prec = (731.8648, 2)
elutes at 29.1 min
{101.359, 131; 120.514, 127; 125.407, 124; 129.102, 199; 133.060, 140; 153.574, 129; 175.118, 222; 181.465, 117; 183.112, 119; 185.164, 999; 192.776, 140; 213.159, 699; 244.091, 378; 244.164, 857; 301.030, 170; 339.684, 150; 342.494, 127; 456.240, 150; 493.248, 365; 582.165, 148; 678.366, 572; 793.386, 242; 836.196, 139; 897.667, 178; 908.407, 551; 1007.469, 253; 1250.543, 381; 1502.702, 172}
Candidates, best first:
  VIDQVDDGKGNFR - 99%
Precursor error: -4.2 ppm
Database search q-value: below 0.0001
Measured neutral mass: 1461.715 Da
Explained peaks: y1 175.118, y4 493.248, y6 678.366, y6++ 339.684, y7 793.386, y8 908.407, y9 1007.469, y11 1250.543, b2 213.159, b4 456.240, a2 185.164, internal-DQ 244.091

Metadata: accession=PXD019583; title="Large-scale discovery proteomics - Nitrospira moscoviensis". Sample origin: Nitrospira moscoviensis. Sample details: run type: fraction series; strain: M-1; genome: NZ_CP011801.1; material: cells; medium: NOB mineral salts medium with nitrite; setting: membrane bioreactor, steady state; extract: soluble protein fraction, high pH reversed-phase fractionated; fraction: high pH fraction 8. The proteins had been digested by trypsin. Recorded on Q Exactive.